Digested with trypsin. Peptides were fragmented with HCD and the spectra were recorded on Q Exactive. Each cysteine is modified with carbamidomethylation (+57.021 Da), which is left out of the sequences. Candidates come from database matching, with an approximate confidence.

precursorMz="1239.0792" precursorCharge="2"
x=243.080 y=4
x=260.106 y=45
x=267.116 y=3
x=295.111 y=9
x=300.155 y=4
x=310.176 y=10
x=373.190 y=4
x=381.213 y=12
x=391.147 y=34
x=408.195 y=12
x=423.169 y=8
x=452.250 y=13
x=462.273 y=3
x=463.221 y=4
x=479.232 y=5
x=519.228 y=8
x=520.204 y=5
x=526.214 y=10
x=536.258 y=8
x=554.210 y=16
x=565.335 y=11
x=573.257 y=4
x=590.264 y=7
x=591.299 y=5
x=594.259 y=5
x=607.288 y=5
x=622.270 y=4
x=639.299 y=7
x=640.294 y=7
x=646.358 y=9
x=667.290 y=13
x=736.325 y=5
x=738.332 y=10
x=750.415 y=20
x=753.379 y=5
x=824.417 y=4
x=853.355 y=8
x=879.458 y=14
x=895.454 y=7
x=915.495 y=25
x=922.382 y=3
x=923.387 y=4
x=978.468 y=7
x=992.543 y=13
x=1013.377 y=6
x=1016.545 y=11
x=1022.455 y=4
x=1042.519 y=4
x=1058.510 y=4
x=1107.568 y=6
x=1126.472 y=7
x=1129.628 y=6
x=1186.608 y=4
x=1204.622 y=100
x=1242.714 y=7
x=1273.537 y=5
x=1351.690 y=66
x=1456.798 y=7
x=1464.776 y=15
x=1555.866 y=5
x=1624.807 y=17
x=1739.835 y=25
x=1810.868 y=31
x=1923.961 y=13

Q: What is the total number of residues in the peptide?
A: It contains 21 residues.

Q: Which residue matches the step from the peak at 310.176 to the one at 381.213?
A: The spacing of 71.037 matches alanine (A), whose residue mass is 71.037.

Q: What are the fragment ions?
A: 310.176 y2; 381.213 y3; 452.250 y4; 565.335 y5; 750.415 y7; 879.458 y8; 992.543 y9; 1107.568 y10; 1204.622 y11; 1351.690 y12; 1464.776 y13; 1624.807 y14; 1739.835 y15; 1810.868 y16; 1923.961 y17; 260.106 b2; 391.147 b3; 554.210 b4; 667.290 b5; 738.332 b6; 853.355 b7; 1126.472 b9; 1273.537 b10; 1186.608 y11-H2O; 243.080 b2-NH3; 526.214 a4; 639.299 a5; 267.116 int(MY-CO); 295.111 int(MY); 300.155 int(LAD); 408.195 int(MYL); 423.169 int(QMY); 463.221 int(YLAD); 479.232 int(MYLA); 536.258 int(QMYL); 640.294 int(PDIEGQ)

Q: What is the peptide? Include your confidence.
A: MQMYLADCIFPDIEGQLAAYK - very strong, 99%

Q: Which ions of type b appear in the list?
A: b2, b3, b4, b5, b6, b7, b9 and b10.

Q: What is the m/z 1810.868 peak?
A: At m/z 1810.868 the ion is y16, which denotes the last 16 residues (ADCIFPDIEGQLAAYK), charge 1+.